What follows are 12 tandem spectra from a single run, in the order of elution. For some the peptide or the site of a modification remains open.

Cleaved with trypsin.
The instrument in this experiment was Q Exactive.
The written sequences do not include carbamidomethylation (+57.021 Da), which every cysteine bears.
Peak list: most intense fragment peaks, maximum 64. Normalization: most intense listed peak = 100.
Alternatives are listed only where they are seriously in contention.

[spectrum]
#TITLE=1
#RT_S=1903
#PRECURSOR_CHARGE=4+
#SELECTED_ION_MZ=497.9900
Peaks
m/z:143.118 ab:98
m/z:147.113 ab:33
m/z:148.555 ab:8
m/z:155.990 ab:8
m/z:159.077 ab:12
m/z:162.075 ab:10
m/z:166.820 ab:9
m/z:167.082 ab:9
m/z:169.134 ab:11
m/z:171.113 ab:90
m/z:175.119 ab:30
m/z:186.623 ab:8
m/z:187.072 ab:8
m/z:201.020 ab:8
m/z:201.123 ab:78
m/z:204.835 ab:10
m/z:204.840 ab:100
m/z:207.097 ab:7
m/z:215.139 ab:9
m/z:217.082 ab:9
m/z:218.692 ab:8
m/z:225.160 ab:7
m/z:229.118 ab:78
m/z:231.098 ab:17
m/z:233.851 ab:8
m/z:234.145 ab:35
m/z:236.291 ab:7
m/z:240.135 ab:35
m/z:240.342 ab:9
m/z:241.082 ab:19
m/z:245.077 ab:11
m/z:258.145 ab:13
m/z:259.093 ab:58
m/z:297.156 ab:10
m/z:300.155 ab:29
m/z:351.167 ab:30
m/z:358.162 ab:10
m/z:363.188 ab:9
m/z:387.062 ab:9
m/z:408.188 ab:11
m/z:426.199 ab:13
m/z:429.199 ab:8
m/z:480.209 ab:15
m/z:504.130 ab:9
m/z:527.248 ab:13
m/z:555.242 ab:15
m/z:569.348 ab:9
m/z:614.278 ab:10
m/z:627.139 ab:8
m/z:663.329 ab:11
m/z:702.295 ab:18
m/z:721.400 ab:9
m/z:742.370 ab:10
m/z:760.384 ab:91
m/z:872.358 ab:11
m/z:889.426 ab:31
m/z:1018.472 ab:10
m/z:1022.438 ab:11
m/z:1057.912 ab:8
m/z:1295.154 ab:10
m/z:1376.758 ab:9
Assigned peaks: y1 (147.113) | y4-17^2 (231.098) | y2 (234.145) | b2-18 (240.135) | b2 (258.145) | b3-18 (297.156) | int(EVA) (300.155) | int(EEV) (358.162) | y3 (363.188) | b4-18 (426.199) | int(EEVA) (429.199) | int(PGKDE) (527.248) | b5-18 (555.242) | int(PGKDES) (614.278) | y6 (663.329) | b6 (702.295) | y7-18 (742.370) | y7 (760.384) | y8 (889.426) | y9 (1018.472)
Likeliest peptide: EKGEEEVAVEEPGKDESK
Conf.: near certain, 98%
Formula: C82H133N21O36 | Bonds covered: 9 of 17

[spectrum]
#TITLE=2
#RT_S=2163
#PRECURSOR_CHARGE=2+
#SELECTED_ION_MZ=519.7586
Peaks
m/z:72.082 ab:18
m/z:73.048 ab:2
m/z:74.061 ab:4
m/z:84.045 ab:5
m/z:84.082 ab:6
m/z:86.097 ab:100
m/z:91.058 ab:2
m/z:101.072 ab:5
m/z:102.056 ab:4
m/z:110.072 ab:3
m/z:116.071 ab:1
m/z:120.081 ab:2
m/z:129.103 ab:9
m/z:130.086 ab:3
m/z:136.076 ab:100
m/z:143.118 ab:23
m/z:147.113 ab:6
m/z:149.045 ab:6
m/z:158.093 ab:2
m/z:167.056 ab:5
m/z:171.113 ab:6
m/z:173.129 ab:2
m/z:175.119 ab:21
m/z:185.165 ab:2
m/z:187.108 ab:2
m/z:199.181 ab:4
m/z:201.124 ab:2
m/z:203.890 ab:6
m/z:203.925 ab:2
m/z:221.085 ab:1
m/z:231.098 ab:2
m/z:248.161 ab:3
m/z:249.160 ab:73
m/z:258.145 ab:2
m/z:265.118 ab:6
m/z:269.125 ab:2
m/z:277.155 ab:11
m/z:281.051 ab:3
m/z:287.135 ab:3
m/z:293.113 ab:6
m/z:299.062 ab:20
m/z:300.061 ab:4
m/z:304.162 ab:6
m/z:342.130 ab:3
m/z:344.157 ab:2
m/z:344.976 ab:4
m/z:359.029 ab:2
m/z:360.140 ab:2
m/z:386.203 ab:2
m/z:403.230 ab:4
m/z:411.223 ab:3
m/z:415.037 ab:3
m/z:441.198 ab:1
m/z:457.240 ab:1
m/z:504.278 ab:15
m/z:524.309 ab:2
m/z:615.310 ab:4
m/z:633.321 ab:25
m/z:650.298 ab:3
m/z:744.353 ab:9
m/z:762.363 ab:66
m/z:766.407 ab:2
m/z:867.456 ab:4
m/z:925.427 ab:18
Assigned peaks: Imm-V (72.082) | Imm-T (74.061) | Imm-E-18 (84.045) | Imm-L/I (86.097) | Imm-E (102.056) | Imm-Y (136.076) | y1-17 (158.093) | int(TV-28) (173.129) | y1 (175.119) | int(TV) (201.124) | int(ET) (231.098) | a2 (249.160) | int(YE-28) (265.118) | b2 (277.155) | y2-17 (287.135) | int(YE) (293.113) | y2 (304.162) | int(EET-18) (342.130) | int(EET) (360.140) | y3-17 (386.203) | y3 (403.230) | y4 (504.278) | y5-18 (615.310) | y5 (633.321) | y6-18 (744.353) | y6 (762.363) | y7 (925.427)
Likeliest peptide: LYEETVER
Conf.: near certain, 99%
Formula: C45H71N11O17 | Bonds covered: 7 of 7

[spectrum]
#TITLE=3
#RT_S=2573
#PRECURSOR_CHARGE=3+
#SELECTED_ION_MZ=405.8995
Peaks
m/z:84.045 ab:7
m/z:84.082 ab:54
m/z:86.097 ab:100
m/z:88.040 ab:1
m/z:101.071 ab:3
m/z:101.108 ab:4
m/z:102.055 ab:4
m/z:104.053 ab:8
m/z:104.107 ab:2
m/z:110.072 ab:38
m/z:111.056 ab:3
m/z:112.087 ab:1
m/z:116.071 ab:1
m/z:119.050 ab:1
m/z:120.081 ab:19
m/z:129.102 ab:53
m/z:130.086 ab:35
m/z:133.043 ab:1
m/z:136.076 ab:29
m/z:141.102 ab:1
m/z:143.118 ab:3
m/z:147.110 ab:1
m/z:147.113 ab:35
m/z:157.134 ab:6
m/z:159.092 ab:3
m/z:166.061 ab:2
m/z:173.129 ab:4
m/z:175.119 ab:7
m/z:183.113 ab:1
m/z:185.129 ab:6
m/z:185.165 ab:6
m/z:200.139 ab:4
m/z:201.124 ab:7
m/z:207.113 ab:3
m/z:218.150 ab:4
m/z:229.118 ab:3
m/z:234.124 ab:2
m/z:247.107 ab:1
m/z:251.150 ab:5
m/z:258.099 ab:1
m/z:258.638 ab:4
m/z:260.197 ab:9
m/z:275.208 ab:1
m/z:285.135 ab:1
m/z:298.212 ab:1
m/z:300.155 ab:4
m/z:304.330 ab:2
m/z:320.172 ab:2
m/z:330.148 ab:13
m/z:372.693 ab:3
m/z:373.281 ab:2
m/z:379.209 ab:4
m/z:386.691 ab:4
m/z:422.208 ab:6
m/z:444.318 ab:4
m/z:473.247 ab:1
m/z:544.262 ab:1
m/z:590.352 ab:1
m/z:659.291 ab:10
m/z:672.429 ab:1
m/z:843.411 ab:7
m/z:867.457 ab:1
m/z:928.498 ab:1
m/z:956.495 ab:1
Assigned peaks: Imm-K-17 (84.082) | Imm-L/I (86.097) | Imm-D (88.040) | Imm-K (101.108) | Imm-H (110.072) | Imm-R-17 (112.087) | y1-18 (129.102) | y1-17 (130.086) | Imm-Y (136.076) | y1 (147.113) | int(IA-28) (157.134) | int(IA) (185.129) | int(DI-28) (201.124) | int(DI) (229.118) | y2 (260.197) | int(IAL) (298.212) | int(DIA) (300.155) | b2 (320.172) | b5^2 (330.148) | y3 (373.281) | a3 (379.209) | b6^2 (386.691) | b7^2 (422.208) | y4 (444.318) | b4 (544.262) | b5 (659.291) | y6 (672.429) | b7 (843.411) | a8 (928.498) | b8 (956.495)
Likeliest peptide: RYSHDIALLK
Conf.: very likely, 95%
Formula: C55H90N16O15 | Bonds covered: 7 of 9

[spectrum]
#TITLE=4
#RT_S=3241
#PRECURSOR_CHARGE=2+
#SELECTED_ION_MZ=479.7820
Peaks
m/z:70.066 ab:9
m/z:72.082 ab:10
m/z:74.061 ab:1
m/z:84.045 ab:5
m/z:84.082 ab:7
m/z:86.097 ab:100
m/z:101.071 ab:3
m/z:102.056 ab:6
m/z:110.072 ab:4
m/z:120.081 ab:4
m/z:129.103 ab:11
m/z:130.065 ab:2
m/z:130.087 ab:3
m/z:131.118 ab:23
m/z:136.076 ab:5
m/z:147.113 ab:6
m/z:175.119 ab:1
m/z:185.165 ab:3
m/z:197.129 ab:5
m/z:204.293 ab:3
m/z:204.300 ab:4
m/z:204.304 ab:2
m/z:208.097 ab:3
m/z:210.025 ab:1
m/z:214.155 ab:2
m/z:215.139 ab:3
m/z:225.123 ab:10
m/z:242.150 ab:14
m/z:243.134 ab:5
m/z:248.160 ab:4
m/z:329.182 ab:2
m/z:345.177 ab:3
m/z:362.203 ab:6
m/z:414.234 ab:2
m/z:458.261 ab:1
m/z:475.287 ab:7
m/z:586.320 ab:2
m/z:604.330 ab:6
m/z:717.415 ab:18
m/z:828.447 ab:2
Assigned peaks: Imm-T (74.061) | Imm-E-18 (84.045) | Imm-K-17 (84.082) | Imm-L/I (86.097) | Imm-Q (101.071) | Imm-E (102.056) | y1-18 (129.103) | y1-17 (130.087) | y1 (147.113) | a2 (214.155) | int(LE-28) (215.139) | b2-17 (225.123) | b2 (242.150) | int(LE) (243.134) | y2 (248.160) | int(LNT) (329.182) | y3-17 (345.177) | y3 (362.203) | y7-18^2 (414.234) | y4-17 (458.261) | y4 (475.287) | y5-18 (586.320) | y5 (604.330) | y6 (717.415) | y7-17 (828.447)
Likeliest peptide: LQLELNTK
Conf.: near certain, 98%
Formula: C42H75N11O14 | Bonds covered: 6 of 7

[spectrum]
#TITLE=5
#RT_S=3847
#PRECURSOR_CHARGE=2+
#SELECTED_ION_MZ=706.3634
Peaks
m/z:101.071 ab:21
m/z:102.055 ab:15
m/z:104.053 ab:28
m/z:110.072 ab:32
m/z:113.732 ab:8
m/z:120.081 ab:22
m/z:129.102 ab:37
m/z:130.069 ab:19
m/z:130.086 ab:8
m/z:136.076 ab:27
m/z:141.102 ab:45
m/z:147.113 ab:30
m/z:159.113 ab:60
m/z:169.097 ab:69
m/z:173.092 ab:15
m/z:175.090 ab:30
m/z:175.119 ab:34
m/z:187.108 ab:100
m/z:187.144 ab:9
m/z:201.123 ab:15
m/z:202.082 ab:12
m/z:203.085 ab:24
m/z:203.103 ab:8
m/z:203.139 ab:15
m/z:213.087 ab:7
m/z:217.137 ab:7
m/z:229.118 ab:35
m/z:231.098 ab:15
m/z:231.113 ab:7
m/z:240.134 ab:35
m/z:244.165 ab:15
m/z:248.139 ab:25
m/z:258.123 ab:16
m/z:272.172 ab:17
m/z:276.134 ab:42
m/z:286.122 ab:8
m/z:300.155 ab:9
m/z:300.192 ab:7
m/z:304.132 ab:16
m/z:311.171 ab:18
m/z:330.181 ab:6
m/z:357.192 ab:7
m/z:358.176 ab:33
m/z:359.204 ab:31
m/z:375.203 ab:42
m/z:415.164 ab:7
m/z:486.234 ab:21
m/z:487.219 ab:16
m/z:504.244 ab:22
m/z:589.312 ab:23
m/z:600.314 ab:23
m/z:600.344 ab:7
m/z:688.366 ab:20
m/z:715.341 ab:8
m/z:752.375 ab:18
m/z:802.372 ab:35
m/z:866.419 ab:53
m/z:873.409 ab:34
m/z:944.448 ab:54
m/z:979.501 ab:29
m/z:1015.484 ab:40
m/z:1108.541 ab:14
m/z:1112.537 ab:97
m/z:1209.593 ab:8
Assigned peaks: Imm-Y (136.076) | a2 (159.113) | b2-18 (169.097) | y1 (175.119) | b2 (187.108) | int(PAA) (240.134) | b3 (300.192) | int(PAAA) (311.171) | y4 (600.314) | y5 (715.341) | y6 (802.372) | y7 (873.409) | y8 (944.448) | y9 (1015.484) | y10 (1112.537)
Likeliest peptide: SVLPAAASDVYYR
Conf.: near certain, 99%
Formula: C64H98N16O20 | Bonds covered: 9 of 12

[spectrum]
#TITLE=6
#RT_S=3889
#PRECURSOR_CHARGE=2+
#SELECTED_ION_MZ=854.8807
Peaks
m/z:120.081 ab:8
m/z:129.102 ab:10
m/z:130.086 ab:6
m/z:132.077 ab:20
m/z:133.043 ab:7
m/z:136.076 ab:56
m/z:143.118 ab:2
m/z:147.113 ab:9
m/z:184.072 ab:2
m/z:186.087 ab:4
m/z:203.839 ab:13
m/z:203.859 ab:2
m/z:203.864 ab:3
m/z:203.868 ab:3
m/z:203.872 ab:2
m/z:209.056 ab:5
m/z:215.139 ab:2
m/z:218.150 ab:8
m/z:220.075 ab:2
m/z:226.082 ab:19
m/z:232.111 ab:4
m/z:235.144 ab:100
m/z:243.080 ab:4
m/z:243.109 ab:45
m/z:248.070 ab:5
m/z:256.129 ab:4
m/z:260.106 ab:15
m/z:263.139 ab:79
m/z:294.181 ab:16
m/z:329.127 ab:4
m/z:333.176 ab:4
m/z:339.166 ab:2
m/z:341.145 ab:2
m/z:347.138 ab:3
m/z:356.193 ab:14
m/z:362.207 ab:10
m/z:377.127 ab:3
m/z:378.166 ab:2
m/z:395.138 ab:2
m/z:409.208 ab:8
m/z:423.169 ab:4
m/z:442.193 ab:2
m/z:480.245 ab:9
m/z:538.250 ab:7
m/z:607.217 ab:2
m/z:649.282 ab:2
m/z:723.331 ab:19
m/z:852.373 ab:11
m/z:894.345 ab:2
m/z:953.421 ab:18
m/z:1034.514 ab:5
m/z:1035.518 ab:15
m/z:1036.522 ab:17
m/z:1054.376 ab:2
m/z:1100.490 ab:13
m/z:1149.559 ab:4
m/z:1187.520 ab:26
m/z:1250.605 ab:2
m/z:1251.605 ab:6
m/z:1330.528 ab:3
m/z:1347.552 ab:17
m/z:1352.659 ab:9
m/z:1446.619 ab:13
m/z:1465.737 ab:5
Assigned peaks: none
Likeliest peptide: no peptide assigned

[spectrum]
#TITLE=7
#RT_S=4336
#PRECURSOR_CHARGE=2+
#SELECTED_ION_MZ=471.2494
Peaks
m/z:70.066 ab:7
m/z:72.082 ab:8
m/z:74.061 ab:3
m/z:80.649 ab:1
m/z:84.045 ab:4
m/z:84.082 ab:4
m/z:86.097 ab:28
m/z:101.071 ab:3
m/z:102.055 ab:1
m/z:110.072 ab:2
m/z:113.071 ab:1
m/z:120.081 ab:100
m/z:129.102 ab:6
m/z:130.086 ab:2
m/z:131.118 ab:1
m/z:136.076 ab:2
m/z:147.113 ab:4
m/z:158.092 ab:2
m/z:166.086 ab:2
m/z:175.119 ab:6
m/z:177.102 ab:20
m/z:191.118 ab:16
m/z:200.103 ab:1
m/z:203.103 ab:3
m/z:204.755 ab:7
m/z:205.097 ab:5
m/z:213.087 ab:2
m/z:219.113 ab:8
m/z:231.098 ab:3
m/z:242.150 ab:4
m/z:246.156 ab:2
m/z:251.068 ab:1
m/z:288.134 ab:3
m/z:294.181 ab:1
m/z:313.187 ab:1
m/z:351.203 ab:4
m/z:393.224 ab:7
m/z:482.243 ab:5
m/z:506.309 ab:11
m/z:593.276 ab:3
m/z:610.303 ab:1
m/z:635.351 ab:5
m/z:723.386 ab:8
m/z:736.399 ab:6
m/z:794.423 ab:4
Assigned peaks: Imm-V (72.082) | Imm-K-17 (84.082) | Imm-L/I (86.097) | Imm-F (120.081) | y1-18 (129.102) | y1-17 (130.086) | y1 (147.113) | int(GF-28) (177.102) | a2 (191.118) | int(GF) (205.097) | b2 (219.113) | y2 (294.181) | y3 (351.203) | y6 (723.386) | y7 (794.423)
Likeliest peptide: FACVLGFK
Conf.: likely, 80%

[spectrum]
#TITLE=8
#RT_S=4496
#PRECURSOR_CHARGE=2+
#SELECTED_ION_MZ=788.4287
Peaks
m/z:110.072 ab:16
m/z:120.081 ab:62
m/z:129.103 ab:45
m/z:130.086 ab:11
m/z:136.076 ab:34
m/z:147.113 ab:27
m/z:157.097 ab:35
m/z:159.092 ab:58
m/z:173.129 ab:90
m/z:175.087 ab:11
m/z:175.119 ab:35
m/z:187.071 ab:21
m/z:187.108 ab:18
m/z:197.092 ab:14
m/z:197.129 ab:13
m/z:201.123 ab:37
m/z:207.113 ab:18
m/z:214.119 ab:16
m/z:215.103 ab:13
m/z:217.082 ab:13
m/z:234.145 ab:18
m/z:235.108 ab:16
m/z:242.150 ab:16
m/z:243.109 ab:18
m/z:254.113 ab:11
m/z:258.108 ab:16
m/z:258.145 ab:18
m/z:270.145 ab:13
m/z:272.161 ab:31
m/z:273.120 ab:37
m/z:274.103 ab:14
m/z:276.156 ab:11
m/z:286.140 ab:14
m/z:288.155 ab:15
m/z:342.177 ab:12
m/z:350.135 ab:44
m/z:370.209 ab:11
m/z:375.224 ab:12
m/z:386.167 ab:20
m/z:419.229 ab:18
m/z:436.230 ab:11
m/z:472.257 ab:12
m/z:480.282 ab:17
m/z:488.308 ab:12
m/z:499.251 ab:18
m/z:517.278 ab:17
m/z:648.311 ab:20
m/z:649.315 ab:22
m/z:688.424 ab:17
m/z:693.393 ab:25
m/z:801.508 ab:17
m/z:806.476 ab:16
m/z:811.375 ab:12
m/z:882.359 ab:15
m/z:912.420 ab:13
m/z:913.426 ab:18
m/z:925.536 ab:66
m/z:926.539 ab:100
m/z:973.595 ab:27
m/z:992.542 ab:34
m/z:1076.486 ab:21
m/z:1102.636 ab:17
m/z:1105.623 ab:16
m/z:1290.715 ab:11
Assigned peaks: a2 (129.103) | y1-17 (130.086) | y1 (147.113) | b2 (157.097) | a3 (258.145) | y2 (276.156) | b3 (286.140) | y3 (375.224) | y4 (488.308) | y6 (688.424) | y7 (801.508) | y9 (973.595) | y10 (1102.636) | y12 (1290.715)
Likeliest peptide: VGESTETALTVLVEK
Conf.: near certain, 99%
Formula: C68H118N16O26 | Bonds covered: 10 of 14
Likely co-fragmented peptide: VNQELGEIGGVFVSK (2+, m/z 788.43): b2 (214.119) | y2 (234.145) | b3 (342.177) | y4 (480.282) | y7 (693.393) | y8 (806.476) | y10 (992.542) | y11 (1105.623)

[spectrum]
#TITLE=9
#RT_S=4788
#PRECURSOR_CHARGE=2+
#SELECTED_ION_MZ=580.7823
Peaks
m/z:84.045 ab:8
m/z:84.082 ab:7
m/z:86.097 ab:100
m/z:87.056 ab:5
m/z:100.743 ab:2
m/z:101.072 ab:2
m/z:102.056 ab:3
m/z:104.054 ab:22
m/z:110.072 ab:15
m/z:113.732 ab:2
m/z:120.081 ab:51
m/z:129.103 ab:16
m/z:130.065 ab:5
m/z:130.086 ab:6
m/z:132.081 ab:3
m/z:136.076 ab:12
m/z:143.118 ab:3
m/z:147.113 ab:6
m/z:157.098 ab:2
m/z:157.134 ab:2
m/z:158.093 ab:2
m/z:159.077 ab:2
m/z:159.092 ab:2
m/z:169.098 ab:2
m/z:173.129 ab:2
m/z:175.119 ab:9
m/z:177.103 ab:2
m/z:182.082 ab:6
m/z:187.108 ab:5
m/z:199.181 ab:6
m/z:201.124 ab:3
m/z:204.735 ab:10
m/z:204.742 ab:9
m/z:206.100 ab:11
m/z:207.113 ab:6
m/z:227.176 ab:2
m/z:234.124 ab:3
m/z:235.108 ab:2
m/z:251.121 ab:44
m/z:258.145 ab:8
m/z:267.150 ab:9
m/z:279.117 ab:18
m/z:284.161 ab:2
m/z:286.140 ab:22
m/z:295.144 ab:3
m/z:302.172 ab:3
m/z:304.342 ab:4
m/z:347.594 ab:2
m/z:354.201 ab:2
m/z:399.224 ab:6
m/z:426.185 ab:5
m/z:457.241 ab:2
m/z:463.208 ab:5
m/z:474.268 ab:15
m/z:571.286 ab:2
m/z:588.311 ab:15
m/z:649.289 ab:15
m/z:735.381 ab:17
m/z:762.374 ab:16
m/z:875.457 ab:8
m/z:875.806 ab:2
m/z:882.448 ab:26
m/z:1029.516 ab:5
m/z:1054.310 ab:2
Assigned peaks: Imm-N (87.056) | Imm-M (104.054) | Imm-F (120.081) | y1-17 (158.093) | y1 (175.119) | a2 (251.121) | int(FF-28) (267.150) | b2 (279.117) | int(FF) (295.144) | b3 (426.185) | y4-17 (457.241) | y4 (474.268) | y5-17 (571.286) | y5 (588.311) | y6 (735.381) | y7 (882.448) | y8 (1029.516)
Likeliest peptide: MFFFNPTTR
Conf.: near certain, 98%
Formula: C55H77N13O13S | Bonds covered: 6 of 8

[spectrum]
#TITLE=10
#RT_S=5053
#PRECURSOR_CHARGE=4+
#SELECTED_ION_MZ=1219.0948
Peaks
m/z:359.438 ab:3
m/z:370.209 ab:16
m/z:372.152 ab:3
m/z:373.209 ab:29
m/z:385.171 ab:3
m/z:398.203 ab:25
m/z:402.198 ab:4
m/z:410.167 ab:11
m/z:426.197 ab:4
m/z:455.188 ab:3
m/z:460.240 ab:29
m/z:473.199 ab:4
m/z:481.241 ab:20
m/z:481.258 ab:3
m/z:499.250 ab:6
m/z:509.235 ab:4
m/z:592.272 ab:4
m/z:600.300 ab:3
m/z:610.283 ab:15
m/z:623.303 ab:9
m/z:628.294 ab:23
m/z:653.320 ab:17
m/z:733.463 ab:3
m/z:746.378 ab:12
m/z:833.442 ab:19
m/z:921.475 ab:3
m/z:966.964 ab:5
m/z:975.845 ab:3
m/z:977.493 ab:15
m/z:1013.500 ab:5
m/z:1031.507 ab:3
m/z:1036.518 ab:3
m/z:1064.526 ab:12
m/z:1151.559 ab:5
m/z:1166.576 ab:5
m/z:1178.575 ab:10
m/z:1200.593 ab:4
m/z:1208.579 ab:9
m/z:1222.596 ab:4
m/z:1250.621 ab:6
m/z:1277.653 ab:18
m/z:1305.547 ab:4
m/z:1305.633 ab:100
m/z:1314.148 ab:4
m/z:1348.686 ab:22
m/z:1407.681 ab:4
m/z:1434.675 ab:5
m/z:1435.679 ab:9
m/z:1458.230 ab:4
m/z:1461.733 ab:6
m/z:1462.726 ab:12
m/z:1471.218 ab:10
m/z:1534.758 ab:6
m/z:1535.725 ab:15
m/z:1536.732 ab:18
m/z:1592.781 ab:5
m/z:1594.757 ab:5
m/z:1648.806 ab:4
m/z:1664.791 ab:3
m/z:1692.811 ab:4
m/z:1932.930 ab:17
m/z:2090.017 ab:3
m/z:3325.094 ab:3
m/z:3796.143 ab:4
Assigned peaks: none
Likeliest peptide: no reliable match

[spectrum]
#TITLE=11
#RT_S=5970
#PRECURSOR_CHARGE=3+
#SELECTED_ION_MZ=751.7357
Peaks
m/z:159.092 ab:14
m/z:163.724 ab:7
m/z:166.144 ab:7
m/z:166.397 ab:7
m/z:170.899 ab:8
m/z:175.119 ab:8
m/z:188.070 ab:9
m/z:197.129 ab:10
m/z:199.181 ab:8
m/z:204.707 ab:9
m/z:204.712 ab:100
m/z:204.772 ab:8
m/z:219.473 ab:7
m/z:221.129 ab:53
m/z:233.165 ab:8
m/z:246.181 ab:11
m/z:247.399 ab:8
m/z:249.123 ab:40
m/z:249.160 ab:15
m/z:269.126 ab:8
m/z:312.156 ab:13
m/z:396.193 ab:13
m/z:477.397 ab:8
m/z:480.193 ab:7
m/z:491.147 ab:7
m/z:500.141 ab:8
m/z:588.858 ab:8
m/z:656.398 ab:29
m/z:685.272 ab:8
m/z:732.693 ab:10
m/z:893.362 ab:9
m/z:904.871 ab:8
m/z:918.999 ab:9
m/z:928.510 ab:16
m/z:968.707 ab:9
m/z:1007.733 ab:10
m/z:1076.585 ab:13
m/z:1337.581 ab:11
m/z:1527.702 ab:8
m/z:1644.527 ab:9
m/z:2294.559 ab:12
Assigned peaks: a2 (221.129) | y2 (246.181) | b2 (249.123) | int(PVD) (312.156) | b3 (396.193) | y6 (656.398) | y9 (928.510) | y22^2 (1076.585)
Likeliest peptide: TFFIGGVAGAASVFGNTPVDVVK
Conf.: very likely, 90%
Formula: C105H161N25O30 | Bonds covered: 6 of 22

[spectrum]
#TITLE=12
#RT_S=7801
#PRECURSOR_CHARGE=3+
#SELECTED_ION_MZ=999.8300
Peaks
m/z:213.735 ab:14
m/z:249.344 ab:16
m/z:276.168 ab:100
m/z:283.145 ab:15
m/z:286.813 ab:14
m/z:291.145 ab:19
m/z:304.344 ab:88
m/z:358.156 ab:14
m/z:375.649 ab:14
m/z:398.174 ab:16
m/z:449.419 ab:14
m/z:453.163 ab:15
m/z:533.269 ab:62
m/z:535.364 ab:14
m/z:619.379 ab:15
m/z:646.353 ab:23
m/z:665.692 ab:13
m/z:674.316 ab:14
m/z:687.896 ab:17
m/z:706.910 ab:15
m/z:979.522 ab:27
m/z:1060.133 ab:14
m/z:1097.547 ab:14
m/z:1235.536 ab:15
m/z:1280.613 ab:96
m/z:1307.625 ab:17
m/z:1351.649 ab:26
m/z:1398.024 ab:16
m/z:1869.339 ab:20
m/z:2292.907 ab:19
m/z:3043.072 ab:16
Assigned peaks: none
Likeliest peptide: unidentified